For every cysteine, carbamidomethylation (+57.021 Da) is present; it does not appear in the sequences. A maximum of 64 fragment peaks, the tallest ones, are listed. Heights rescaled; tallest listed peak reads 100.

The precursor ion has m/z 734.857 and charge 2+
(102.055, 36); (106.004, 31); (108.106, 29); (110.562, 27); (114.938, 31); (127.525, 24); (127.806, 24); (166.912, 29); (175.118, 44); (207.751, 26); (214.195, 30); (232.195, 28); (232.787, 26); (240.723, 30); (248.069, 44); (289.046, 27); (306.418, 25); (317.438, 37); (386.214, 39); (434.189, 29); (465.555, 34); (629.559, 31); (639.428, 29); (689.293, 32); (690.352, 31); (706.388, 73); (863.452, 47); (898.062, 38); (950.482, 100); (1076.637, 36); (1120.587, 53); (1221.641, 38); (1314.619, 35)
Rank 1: SCTGLSTSTVATQR, highly likely, 90%
Modifications: only the fixed ones; Explained intensity: 33%; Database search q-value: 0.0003; Species: Sparus aurata; Neutral mass: 1467.699 Da; Stretches of unproven order: S1-C2, G4-L5, T7-Q13
Labelled peaks:
| m/z | ion |
|---|---|
| 175.118 | y1 |
| 863.452 | y8 |
| 950.482 | y9 |
| 1120.587 | y11 |
| 1221.641 | y12 |
| 248.069 | b2 |
| 386.214 | y3-H2O |
| 689.293 | b7-H2O |

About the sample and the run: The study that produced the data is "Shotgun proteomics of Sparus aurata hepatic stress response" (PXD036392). Source organism: Sparus aurata. Conditions of this sample: material: liver; trial: overcrowding; time: 54 days. The protease here was trypsin. Data acquired on Q Exactive.